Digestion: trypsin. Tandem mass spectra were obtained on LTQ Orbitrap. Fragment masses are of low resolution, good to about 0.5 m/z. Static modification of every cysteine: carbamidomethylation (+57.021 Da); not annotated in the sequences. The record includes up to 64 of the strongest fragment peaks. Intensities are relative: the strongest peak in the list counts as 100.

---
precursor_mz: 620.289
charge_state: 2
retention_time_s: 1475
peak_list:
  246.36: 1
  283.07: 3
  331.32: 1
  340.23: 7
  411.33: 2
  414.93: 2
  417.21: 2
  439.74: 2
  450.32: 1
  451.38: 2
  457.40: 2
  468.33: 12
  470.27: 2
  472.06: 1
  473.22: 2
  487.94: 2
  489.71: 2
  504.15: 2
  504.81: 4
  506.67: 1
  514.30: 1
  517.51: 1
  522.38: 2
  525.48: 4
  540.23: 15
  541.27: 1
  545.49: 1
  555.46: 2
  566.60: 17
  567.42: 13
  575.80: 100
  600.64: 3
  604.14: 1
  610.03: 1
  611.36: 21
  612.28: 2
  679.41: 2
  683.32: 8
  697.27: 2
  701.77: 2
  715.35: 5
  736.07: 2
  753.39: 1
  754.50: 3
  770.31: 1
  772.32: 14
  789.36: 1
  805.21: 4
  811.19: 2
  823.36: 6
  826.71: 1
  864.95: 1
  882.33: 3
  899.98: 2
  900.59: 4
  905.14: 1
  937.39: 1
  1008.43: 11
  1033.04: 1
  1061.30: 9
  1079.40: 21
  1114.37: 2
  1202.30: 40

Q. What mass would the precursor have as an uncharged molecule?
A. M = (m/z − 1.00728) × 2 = 1238.563 Da.

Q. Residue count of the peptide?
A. Peptide length = 16 residues.

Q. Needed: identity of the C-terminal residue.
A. Alanine [A].

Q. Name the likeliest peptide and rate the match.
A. GPGQQGPGGSGGAAAA (99%)

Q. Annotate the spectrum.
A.
340.23,b4+
468.33,b5+
525.48,b6+
611.36,precursor-H2O++
679.41,b8+
715.35,y10+
754.50,y11-H2O+
772.32,y11+
805.21,b10-H2O+
823.36,b10+
882.33,y12-H2O+
900.59,y12+
1008.43,b13+
1061.30,b14-H2O+
1079.40,b14+

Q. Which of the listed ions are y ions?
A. y10, y11 and y12.

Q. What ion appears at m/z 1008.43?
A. The ion observed at m/z 1008.43 is b13+. It represents the first 13 residues (GPGQQGPGGSGGA), charge 1+.

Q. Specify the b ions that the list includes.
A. b4, b5, b6, b8, b10, b13 and b14.